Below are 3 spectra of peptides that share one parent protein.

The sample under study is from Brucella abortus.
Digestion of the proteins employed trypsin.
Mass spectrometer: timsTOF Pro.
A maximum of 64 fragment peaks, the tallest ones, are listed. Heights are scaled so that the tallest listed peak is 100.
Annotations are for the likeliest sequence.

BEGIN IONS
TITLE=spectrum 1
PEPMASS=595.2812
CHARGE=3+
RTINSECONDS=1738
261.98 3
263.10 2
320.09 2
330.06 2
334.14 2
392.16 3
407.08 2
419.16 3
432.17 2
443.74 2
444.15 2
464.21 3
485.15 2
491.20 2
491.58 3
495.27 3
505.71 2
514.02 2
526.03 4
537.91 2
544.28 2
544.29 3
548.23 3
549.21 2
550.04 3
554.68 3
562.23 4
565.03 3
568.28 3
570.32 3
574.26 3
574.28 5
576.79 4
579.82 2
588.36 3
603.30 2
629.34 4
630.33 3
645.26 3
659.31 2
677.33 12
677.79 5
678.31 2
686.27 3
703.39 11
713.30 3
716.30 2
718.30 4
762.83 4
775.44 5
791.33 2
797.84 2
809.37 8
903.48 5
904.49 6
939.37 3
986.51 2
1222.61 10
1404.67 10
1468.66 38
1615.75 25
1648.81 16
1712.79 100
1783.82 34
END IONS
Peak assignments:
588.36 y5
703.39 y6 +D
903.48 y8 +EA
1222.61 y11 +ATM[Oxidation]
677.33 y12++ +M
1468.66 y13 +D
1615.75 y14 +F
1712.79 y15 +P
562.23 b5
762.83 b14++
443.74 y8-NH3++
986.51 y9-CH4SO
603.30 y11-NH3++
1404.67 y13-CH4SO
716.30 b7-H2O
718.30 b13-H2O++
1783.82 p
263.10 int. FD
419.16 int. DMAT
491.20 int. PFDM
ID: APFDMATM[Oxidation]EADKEAIK, very high, 99%

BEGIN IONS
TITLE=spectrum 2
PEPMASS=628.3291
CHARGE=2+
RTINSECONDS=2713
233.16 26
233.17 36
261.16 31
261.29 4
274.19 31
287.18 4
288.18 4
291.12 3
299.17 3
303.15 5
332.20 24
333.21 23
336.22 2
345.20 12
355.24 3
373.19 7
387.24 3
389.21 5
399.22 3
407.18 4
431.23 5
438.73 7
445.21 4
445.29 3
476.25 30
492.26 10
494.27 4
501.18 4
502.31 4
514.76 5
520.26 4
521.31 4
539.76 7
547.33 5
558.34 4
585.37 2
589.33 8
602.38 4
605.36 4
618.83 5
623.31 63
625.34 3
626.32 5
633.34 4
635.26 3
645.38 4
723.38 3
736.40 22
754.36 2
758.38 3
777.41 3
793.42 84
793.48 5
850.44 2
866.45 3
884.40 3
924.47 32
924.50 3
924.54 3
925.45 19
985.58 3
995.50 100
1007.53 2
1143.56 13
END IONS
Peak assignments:
274.19 y2 +VR
389.21 y3 +D
476.25 y4 +S
623.31 y5 +F
736.40 y6 +L
793.42 y7 +G
924.47 y8 +M
995.50 y9 +A
261.16 b2 +LF
332.20 b3 +A
520.26 b5 +MG
633.34 b6 +L
303.15 y5-H2O++
233.16 a2
492.26 a5
373.19 int. AMGL
ID: LFAMGLFSDVR, very high, 99%

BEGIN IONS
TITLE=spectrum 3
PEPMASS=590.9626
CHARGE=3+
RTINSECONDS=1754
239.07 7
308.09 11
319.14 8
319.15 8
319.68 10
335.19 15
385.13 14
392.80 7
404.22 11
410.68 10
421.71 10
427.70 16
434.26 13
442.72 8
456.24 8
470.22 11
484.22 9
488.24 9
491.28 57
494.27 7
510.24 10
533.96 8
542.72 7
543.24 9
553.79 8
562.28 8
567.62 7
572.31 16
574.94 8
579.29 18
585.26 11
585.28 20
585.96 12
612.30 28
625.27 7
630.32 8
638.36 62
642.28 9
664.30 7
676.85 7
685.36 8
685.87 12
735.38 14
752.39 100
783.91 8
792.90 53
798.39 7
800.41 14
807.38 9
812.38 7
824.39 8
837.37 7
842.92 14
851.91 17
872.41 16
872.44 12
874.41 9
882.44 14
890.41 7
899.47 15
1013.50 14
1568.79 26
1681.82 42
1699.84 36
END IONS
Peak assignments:
335.19 y3 +STK
434.26 y4 +V
491.28 y5 +G
638.36 y6 +F
319.68 y6++
752.39 y7 +N
899.47 y8 +F
1013.50 y9 +N
792.90 y14++
1699.84 y15 +D
872.41 b8
510.24 b9++ +F
735.38 y7-NH3
882.44 y8-NH3
562.28 y10-H2O++
783.91 y14-H2O++
1681.82 y15-H2O
385.13 b4-H2O
612.30 b6-H2O
427.70 b8-H2O++
585.28 p-NH3+++
319.14 int. NFG
ID: ADTDKVQNFNFGVSTK, very high, 99%

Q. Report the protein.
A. Outer membrane protein assembly factor BamA (bamA, Q57CY5).

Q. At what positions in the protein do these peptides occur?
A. LFAMGLFSDVR (81-91), APFDMATMEADKEAIK (135-150), ADTDKVQNFNFGVSTK (765-780).

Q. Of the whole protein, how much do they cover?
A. 6% of the protein: 43 of 781 residues.